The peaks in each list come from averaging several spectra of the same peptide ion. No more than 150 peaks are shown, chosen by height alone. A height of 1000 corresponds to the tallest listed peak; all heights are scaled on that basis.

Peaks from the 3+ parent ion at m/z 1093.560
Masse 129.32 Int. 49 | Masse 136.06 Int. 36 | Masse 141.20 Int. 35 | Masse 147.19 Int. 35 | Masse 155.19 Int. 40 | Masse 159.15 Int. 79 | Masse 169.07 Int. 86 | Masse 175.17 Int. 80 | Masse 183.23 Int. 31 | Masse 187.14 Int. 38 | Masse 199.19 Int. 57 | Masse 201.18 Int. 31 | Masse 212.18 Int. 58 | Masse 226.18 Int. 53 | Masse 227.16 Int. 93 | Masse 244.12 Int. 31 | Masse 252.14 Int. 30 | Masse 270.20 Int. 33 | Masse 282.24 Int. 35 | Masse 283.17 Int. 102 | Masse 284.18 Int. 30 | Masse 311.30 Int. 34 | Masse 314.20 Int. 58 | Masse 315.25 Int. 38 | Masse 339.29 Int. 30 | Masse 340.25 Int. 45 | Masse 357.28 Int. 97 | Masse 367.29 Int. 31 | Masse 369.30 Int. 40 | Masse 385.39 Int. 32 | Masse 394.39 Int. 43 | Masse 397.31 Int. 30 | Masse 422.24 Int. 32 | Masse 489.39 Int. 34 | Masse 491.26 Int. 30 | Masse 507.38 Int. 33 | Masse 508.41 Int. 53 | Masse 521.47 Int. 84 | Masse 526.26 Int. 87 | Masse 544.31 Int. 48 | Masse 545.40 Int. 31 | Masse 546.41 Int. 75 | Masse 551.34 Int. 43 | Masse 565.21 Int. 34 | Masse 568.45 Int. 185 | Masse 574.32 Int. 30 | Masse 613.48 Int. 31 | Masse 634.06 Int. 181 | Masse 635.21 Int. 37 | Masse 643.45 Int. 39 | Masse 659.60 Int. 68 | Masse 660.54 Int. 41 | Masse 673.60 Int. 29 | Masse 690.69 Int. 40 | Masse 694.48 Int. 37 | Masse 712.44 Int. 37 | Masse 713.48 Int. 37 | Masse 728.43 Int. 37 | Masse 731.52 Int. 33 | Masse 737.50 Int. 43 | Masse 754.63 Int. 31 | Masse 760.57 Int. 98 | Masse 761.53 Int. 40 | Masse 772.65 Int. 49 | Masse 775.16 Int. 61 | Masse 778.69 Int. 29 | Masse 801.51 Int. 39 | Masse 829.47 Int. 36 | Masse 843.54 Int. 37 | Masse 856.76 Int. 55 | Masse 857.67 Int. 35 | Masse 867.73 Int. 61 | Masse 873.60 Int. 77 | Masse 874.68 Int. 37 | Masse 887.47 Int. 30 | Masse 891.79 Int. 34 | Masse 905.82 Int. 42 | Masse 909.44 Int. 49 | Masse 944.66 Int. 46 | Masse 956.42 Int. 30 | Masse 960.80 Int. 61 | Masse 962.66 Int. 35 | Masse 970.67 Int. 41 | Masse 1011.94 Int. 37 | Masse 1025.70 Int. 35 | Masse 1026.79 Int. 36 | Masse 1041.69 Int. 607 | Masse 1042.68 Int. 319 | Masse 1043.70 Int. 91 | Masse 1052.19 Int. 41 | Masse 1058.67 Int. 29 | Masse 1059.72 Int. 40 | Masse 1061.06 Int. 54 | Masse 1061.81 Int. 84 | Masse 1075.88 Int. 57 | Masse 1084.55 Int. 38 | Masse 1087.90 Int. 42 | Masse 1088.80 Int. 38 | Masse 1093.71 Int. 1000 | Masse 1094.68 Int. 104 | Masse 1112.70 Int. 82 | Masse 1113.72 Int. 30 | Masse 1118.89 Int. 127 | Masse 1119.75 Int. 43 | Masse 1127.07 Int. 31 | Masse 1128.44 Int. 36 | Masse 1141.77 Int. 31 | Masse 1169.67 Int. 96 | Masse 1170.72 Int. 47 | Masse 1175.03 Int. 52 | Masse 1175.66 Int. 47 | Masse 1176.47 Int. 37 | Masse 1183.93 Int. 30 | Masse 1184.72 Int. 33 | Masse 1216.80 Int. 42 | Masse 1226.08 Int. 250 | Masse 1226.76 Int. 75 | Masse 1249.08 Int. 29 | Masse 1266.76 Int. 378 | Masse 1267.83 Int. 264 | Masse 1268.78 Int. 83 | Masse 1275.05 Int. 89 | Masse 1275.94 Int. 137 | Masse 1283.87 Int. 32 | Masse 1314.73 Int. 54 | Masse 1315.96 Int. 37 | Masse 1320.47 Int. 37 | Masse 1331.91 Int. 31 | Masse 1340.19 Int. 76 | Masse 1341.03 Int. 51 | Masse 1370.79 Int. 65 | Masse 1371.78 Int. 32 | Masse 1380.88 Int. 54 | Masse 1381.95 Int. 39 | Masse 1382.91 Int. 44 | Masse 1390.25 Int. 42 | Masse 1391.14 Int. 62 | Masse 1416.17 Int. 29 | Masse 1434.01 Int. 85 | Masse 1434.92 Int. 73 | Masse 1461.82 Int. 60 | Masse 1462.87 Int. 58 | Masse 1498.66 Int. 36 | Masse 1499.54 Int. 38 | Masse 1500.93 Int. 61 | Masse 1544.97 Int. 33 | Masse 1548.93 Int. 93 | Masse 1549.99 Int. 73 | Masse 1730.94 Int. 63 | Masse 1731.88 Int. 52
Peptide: DAPESTEVTLDRFPTAPANPGAPALTLGSVQR, confident, 99%
PTMs: none
Chemical formula: C142H228N40O49
Explained intensity: 41%
Residues the ladder does not order: D1-A2, P3-E4, S5-T6, E7-V8, P14-A16, P17-A18, S29-Q31
Interpreted peaks:
* 175.17 = y1
* 489.39 = y4
* 546.41 = y5
* 659.60 = y6
* 760.57 = y7
* 873.60 = y8
* 944.66 = y9
* 1041.69 = y10
* 521.47 = y10++
* 1112.70 = y11
* 1169.67 = y12
* 1266.76 = y13
* 634.06 = y13++
* 1380.88 = y14
* 1548.93 = y16
* 775.16 = y16++
* 909.44 = y19++
* 1061.06 = y21++
* 1118.89 = y22++
* 1175.03 = y23++
* 1226.08 = y24++
* 1340.19 = y26++
* 1434.01 = y28++
* 187.14 = b2
* 829.47 = b8
* 1314.73 = b12
* 1461.82 = b13
* 1730.94 = b16
* 169.07 = b2-H2O
* 159.15 = a2
* 761.53 = y7 13C
* 874.68 = y8 13C
* 1042.68 = y10 13C
* 1113.72 = y11 13C
* 1170.72 = y12 13C
* 1267.83 = y13 13C
* 1381.95 = y14 13C
* 1462.87 = b13 13C
* 1549.99 = y16 13C
* 1731.88 = b16 13C

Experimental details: The specimen is from Zea mays. The spectra were recorded with HCD fragmentation. Fragments were measured at unit resolution, so match them within 0.5 m/z.